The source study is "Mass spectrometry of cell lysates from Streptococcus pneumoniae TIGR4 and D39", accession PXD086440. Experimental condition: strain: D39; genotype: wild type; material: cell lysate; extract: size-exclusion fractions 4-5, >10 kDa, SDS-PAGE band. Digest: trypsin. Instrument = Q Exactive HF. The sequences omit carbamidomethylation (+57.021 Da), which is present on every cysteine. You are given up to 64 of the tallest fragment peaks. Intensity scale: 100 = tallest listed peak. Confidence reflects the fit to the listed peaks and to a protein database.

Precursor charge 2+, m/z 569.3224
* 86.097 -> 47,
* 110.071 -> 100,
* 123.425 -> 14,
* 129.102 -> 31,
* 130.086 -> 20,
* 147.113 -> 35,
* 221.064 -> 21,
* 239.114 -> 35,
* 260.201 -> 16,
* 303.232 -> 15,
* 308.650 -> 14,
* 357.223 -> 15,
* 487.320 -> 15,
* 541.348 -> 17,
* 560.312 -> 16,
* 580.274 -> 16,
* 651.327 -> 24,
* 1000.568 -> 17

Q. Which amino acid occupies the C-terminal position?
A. Lysine, written K.

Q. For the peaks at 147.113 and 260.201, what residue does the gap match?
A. Subtraction gives 113.088, which matches the residue mass of leucine or isoleucine (L/I) (113.084).

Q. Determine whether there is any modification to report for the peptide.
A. None to report.

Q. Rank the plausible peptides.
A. HTQNVALNIK
Reliability: firm, 99%

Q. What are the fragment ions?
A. 147.113 (y_1+); 260.201 (y_2+); 487.320 (y_4+); 1000.568 (y_9+); 239.114 (b_2+); 580.274 (b_5+); 651.327 (b_6+); 129.102 (y_1-H2O+); 130.086 (y_1-NH3+); 560.312 (precursor-H2O++); 86.097 (L/I immonium); 110.071 (H immonium)

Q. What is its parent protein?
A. Choline binding protein A (cbpA, A0A0H2ZLS0, Streptococcus pneumoniae), residues 83 to 92.